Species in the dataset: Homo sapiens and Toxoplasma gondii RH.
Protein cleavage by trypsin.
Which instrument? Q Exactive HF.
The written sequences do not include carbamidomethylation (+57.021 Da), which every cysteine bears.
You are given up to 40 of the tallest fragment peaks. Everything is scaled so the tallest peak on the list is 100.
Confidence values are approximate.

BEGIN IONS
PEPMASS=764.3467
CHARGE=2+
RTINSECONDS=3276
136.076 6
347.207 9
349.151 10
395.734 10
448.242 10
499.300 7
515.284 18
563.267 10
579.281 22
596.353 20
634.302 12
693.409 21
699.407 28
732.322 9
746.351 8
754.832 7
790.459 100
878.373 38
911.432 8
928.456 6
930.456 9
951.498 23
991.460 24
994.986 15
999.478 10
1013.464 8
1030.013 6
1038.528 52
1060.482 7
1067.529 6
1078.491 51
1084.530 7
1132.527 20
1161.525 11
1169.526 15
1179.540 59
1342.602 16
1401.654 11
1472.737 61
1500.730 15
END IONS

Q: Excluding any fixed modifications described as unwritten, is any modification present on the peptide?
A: No.

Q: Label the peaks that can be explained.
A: {"imm(Y)": 136.076, "b3": 349.151, "y4": 448.242, "y5": 563.267, "y6": 634.302, "y8": 878.373, "y9": 991.460, "y10-H2O": 1060.482, "y10": 1078.491, "y11-H2O": 1161.525, "y11": 1179.540, "y12": 1342.602}

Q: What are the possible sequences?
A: NAYTSLDEADAETK
Chance of being right: 0.99
Next best: none close

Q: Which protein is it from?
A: Transmembrane protein (BN1205_073300, A0A125YW27, Toxoplasma gondii), residues 420 to 433.

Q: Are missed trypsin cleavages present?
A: It has none.